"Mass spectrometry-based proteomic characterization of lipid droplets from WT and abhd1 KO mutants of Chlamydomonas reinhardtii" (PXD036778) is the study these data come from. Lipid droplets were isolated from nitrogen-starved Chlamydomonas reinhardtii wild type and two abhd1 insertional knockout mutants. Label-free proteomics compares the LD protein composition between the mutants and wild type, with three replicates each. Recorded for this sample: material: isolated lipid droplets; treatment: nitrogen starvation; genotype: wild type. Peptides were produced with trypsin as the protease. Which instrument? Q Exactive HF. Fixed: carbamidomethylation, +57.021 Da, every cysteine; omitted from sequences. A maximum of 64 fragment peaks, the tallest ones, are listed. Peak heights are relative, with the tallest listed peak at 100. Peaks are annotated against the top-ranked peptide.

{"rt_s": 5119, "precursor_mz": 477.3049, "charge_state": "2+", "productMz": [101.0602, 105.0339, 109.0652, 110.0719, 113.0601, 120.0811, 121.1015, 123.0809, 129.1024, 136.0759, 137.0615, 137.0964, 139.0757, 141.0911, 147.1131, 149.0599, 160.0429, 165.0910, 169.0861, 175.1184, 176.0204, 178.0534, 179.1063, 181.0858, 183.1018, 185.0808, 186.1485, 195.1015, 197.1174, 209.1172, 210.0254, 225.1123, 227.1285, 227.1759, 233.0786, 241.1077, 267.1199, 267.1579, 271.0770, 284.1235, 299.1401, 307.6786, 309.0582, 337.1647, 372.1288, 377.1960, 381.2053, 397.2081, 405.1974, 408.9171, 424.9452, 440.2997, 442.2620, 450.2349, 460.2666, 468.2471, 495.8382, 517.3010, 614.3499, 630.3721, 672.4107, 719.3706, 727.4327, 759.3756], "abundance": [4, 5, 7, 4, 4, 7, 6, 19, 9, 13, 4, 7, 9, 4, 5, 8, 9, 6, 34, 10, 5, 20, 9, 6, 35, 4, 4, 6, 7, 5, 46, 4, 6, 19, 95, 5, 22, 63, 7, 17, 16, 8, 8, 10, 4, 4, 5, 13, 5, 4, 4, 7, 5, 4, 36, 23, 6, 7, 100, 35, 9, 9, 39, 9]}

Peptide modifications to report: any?
No, none to report.

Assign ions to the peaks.
175.1184 = y1 +R; 517.3010 = y3 +WR; 614.3499 = y4 +P; 307.6786 = y4^2; 727.4327 = y5 +L; 227.1759 = b2 +LL

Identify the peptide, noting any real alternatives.
LLLPWRR - 90%

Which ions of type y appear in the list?
y1, y3, y4 and y5.

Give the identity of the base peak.
m/z 614.3499 is assigned as y4, that is, the last 4 residues (PWRR), charge 1+.

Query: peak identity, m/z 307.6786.
m/z 307.6786 is assigned as y4^2, that is, the last 4 residues (PWRR), charge 2+.

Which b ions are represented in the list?
b2.